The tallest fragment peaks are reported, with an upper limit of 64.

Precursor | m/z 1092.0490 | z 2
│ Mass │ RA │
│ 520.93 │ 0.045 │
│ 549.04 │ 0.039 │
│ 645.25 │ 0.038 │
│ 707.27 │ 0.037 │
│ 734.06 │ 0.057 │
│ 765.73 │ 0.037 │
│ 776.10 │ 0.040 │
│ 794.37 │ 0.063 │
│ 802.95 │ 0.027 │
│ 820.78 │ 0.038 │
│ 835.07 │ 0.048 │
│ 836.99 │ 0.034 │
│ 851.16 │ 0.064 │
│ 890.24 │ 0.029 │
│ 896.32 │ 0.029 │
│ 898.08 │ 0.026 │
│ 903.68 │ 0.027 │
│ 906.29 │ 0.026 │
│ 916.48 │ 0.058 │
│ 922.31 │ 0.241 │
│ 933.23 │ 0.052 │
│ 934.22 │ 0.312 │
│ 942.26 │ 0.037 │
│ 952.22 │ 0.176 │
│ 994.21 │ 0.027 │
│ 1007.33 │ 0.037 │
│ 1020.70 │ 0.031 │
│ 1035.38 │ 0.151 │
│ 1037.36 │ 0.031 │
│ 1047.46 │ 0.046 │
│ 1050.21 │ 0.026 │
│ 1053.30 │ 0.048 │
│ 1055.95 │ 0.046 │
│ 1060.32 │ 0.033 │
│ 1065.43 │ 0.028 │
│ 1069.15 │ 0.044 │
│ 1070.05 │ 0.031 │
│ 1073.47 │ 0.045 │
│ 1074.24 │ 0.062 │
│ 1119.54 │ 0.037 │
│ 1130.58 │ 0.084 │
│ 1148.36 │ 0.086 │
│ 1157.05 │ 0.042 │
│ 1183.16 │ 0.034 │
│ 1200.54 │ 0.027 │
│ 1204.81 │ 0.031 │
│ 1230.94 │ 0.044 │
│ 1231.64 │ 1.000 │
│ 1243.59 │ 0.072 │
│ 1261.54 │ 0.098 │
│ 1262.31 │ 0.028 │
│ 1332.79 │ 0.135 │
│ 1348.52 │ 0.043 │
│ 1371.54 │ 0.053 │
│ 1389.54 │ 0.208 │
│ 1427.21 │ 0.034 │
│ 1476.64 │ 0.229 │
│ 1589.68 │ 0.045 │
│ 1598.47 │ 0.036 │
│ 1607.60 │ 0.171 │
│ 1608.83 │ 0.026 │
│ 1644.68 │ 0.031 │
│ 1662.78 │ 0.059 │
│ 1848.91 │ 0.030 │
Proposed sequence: LGEYLMSGTPVLSTNVGETSK (confidence 99%)
Formula: C94H155N23O34S | Precursor error: +0.3 ppm | Matched intensity: 71% | Bond coverage: 11 of 20 | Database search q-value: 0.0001 | Measured neutral mass: 2182.083 Da
Ion assignments:
y5: 520.93
y7: 734.06
y9: 922.31
y10: 1035.38
y12: 1231.64
y13: 1332.79
y14: 1389.54
y15: 1476.64
y16: 1607.60
b6: 707.27
b7: 794.37
b8: 851.16
b9: 952.22
b11: 1148.36
b12: 1261.54
b13: 1348.52
b16: 1662.78
b18: 1848.91
y14-H2O: 1371.54
y16-H2O: 1589.68
b7-H2O: 776.10
b9-H2O: 934.22
b11-H2O: 1130.58
b12-H2O: 1243.59
b16-H2O: 1644.68

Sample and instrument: Proteins were digested with trypsin. Mass spectrometer Orbitrap Fusion Lumos, fragmentation CID. Fragments were measured at unit resolution, so match them within 0.5 m/z.